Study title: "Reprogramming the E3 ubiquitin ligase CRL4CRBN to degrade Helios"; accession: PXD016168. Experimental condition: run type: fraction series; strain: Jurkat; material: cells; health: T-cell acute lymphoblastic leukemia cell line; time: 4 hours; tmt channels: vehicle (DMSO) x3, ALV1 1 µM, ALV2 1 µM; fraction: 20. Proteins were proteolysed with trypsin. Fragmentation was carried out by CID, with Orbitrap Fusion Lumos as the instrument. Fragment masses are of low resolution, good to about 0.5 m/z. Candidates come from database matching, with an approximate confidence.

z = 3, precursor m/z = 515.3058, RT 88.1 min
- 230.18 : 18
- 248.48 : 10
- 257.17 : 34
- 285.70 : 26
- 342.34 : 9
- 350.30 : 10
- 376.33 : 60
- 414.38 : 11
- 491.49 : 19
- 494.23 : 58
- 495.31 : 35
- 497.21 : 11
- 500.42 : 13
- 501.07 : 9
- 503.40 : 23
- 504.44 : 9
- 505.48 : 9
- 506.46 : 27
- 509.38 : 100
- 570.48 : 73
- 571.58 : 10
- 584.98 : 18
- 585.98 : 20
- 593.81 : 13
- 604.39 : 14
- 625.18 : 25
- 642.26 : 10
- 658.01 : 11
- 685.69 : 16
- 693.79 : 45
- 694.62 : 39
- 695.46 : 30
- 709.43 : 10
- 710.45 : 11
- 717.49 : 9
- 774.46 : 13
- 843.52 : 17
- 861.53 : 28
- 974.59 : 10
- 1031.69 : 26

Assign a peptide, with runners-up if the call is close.
[TMT6plex]-C[Carbamidomethyl]LTLGSLGHK[TMT6plex] (near certain)

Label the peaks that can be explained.
y1+ 376.33 | y3+ 570.48 | y3++ 285.70 | y6++ 414.38 | b2+ 503.40 | b3+ 604.39 | b4+ 717.49 | b5+ 774.46 | b6+ 861.53 | b7+ 974.59 | b8+ 1031.69 | b9++ 584.98 | b6-H2O+ 843.52 | precursor-H2O+++ 509.38 | b2+ isotope 504.44 | y3+ isotope 571.58